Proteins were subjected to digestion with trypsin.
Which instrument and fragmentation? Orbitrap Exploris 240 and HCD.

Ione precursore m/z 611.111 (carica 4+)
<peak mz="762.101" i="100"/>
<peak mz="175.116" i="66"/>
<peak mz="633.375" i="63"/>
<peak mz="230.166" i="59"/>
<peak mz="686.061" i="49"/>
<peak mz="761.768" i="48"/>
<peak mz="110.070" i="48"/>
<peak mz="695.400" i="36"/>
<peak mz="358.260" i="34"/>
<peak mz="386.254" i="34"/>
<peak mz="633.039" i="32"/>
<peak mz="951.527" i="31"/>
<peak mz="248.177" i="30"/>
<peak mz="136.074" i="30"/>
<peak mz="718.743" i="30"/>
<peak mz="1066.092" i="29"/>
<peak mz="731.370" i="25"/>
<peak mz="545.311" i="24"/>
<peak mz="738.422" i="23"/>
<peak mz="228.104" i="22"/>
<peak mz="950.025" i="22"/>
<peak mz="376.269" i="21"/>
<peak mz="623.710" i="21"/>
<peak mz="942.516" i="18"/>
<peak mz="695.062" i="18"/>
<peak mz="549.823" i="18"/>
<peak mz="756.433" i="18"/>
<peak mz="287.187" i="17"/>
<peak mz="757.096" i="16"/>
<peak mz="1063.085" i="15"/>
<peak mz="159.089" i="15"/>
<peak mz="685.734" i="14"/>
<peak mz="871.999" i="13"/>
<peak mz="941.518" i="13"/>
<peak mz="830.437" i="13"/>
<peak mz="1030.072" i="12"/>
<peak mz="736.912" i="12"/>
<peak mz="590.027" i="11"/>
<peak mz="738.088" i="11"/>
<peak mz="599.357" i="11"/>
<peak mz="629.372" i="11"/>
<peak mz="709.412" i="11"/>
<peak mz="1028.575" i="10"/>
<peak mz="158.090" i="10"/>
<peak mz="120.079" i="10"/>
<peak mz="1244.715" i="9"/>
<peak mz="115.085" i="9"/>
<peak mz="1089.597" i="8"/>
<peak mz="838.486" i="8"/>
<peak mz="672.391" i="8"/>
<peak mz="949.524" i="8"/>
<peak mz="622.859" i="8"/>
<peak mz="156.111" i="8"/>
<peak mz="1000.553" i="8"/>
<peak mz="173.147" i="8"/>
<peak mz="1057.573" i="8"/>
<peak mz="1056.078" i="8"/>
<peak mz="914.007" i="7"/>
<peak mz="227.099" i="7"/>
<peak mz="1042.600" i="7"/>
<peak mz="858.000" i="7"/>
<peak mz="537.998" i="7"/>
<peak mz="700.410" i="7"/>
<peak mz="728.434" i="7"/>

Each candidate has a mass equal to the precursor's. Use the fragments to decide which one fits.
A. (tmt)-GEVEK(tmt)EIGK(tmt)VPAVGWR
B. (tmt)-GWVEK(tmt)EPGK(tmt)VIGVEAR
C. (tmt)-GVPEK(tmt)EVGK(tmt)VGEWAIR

The answer is C. The number of matched b and y ions is 2 for A, 2 for B and 17 for C.

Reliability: 99%
What each peak is: 175.116 = y1 | 545.311 = y4 | 731.370 = y6 | 830.437 = y7 | 1244.715 = y9 | 622.859 = y9^2+ | 672.391 = y10^2+ | 736.912 = y11^2+ | 686.061 = y14^3+ | 287.187 = b1 | 386.254 = b2 | 549.823 = b6^2+ | 599.357 = b7^2+ | 537.998 = b9^3+ | 590.027 = b11^3+ | 633.039 = b12^3+ | 695.062 = b13^3+ | 718.743 = b14^3+ | 756.433 = b15^3+ | 158.090 = y1-NH3 | 358.260 = a2 | 159.089 = immonium W | 230.166 = intact tag | 633.375 = b12^3+ M+1 | 695.400 = b13^3+ M+1